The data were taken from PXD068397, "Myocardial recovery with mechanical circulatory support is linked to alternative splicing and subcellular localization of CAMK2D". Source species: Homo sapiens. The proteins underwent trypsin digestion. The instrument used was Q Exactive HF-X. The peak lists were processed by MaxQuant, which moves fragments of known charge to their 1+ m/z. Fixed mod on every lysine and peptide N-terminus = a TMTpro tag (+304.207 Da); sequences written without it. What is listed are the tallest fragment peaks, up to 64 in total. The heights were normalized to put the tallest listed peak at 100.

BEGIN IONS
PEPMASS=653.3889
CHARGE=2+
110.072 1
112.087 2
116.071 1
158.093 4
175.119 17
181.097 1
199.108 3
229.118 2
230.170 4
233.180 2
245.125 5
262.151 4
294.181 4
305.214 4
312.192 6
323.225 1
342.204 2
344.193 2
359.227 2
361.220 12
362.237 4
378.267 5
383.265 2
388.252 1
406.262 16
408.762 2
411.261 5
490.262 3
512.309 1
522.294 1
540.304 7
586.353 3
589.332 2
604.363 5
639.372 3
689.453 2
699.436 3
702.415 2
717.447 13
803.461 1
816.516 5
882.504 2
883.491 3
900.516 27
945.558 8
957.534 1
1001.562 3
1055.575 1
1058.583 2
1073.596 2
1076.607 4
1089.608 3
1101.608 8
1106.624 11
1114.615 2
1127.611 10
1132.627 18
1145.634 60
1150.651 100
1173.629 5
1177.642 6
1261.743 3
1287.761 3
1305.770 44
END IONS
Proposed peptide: TPTLVEVSR (99%)
Modified residues: only the fixed ones
Identified fragments:
mz,ion
175.119,y1
262.151,y2
361.220,y3
490.262,y4
589.332,y5
702.415,y6
803.461,y7
900.516,y8
406.262,b1
604.363,b3
717.447,b4
816.516,b5
945.558,b6
158.093,y1-NH3
245.125,y2-NH3
344.193,y3-NH3
882.504,y8-H2O
883.491,y8-NH3
586.353,b3-H2O
699.436,b4-H2O
378.267,a1
689.453,a4
1305.770,parent
294.181,int(PTL-H2O)
312.192,int(PTL)
342.204,int(LVE)
411.261,int(PTLV)
540.304,int(PTLVE)
639.372,int(PTLVEV)
112.087,immonium R-NH3
305.214,intact tag